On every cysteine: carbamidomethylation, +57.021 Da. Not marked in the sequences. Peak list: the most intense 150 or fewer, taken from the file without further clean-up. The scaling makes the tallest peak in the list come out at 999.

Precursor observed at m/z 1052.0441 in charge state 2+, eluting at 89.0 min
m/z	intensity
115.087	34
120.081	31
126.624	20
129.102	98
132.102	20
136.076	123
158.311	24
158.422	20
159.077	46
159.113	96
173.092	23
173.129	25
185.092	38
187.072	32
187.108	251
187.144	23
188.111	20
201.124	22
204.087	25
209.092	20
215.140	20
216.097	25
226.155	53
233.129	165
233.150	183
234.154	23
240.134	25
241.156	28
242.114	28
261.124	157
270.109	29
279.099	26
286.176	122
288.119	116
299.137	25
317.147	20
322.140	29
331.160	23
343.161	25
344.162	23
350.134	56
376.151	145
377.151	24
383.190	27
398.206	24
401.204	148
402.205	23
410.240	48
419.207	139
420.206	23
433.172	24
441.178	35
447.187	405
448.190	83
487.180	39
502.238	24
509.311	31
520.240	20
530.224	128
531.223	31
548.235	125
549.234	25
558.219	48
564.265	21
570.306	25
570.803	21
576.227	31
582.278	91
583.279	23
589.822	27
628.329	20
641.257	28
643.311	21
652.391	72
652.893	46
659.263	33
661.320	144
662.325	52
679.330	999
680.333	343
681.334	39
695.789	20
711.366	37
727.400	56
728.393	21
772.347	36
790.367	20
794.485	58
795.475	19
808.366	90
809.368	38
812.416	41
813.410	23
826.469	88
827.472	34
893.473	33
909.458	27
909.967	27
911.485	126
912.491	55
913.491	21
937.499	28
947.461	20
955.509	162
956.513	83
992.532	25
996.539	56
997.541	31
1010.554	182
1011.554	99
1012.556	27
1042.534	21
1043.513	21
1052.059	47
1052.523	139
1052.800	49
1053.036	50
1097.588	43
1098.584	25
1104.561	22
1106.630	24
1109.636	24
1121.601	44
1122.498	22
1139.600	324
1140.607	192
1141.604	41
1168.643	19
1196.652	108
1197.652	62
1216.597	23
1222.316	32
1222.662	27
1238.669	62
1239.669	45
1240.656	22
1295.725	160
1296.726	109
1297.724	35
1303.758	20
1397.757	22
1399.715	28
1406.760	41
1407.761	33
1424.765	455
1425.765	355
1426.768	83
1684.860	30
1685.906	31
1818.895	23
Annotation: {"679.33": "y6", "1424.77": "b14", "447.19": "PYN(deam)A internal", "1425.77": "b14 13C", "680.33": "y6 13C", "187.11": "b2", "233.15": "y2", "233.13": "PY-28 internal", "1295.73": "b13", "261.12": "PY internal", "401.20": "y4-18", "376.15": "PYN(deam) internal", "661.32": "y6-18", "419.21": "y4", "548.24": "PYN(deam)AT internal", "136.08": "imm. Y", "286.18": "b3", "288.12": "N(deam)AT internal", "1296.73": "b13 13C", "1196.65": "b12", "159.11": "a2", "582.28": "y5", "808.37": "y7", "448.19": "PYN(deam)A internal 13C", "1426.77": "b14 13C2", "1197.65": "b12 13C", "794.49": "b8", "996.54": "b10", "350.13": "YN(deam)A internal", "226.16": "PK internal", "662.33": "y6-18 13C", "410.24": "PSPK internal", "159.08": "N(deam)A-28 internal", "1097.59": "b11", "1406.76": "b14-18", "681.33": "y6 13C2", "185.09": "PS internal", "809.37": "y7 13C", "1297.72": "b13 13C2", "1407.76": "b14-18 13C", "187.07": "N(deam)A internal", "997.54": "b10 13C", "509.31": "PSPKV internal", "1684.86": "b16", "270.11": "N(deam)AT-18 internal", "589.82": "b12-18^2", "909.46": "y17^2", "909.97": "y17^2 13C", "279.10": "YN(deam) internal", "173.13": "TV-28 internal", "1098.58": "b11 13C", "549.23": "PYN(deam)AT internal 13C", "377.15": "PYN(deam) internal 13C", "420.21": "y4 13C", "234.15": "y2 13C", "173.09": "AT internal", "402.21": "y4-18 13C", "583.28": "y5 13C", "201.12": "TV internal", "564.27": "y5-18", "628.33": "PKVSDT internal", "188.11": "b2 13C", "132.10": "y1", "215.14": "y2-18", "790.37": "y7-18"}
Candidate: SVVPSPKVSDTVVEPYN(deam)ATL
Probability: 0.98
Could also be: n/a
Chemical formula: C94H151N21O33; Precursor error: -2.2 ppm; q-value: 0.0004; Neutral mass: 2102.074 Da; Order not fixed by the main ion series: S1-V2, P4-V8, S9-D10, N17-A18

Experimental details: Organism: Homo sapiens. The sample: material: prefrontal cortex, sarkosyl-insoluble filament extract; clinical group: FTLD-TDP type C; extract: sarkosyl-insoluble, chymotrypsin digest; fraction: 3. The sample was digested using chymotrypsin. Fragmentation by HCD; spectra measured on Q Exactive Plus.